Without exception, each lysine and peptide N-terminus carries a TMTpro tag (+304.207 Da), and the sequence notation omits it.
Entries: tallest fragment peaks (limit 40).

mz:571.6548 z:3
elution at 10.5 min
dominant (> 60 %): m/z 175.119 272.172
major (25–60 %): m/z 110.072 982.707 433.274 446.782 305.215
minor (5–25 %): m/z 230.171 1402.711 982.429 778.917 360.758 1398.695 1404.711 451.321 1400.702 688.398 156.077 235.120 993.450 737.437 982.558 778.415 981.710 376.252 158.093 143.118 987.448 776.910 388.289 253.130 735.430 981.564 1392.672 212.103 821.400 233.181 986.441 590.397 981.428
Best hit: ASNEDGDIKR
Conf.: good, 90%
Close rivals: none close
Mods: only the fixed ones
Chemical formula: C59[13C]14H123N17[15N]4O25
Error: +4.4 ppm
Matched intensity: 28%
Bonds covered: 4 of 9
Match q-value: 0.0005
Annotation:
175.119  y1
446.782  y5^2
305.215  intact tag
360.758  y3^2
993.450  b7
376.252  b1
158.093  y1-NH3
821.400  b5
590.397  y2-NH3

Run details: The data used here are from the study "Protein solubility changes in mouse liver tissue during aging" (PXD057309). The sample was prepared from Mus musculus. Sample details: run type: fraction series; material: liver; fraction: 22. Enzymatic digestion was performed using trypsin. Acquisition: HCD on Orbitrap Exploris 480.